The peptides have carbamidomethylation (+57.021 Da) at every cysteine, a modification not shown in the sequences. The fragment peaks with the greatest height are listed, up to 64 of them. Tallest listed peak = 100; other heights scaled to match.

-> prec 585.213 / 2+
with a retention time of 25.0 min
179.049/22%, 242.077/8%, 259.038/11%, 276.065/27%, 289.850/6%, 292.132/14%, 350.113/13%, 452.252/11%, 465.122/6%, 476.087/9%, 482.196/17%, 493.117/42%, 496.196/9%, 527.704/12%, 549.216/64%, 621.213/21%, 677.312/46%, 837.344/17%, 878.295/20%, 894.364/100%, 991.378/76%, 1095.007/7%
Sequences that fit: {"DCGCKPCIC": "99%"}
Elemental formula: C43H72N14O16S4
Cleavages seen: 7 of 8
Measured neutral mass: 1168.411 Da
Cleavage: one end was not made by the enzyme
Fragment matches: 894.364: y7; 991.378: b8; 549.216: y4; 677.312: y5; 493.117: b4; 276.065: b2; 179.049: y1; 621.213: b5; 878.295: b7; 837.344: y6; 292.132: y2; 527.704: y8(2+); 496.196: b8(2+); 465.122: a4

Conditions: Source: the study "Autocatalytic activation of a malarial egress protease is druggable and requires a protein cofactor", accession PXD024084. The sample derives from Plasmodium falciparum 3D7. The sample: material: schizonts (in human erythrocytes); extract: anti-HA immunoprecipitate, SDS-PAGE gel band; fraction: gel band J. Digest: trypsin. Spectra from Orbitrap Fusion Lumos, fragmentation method CID.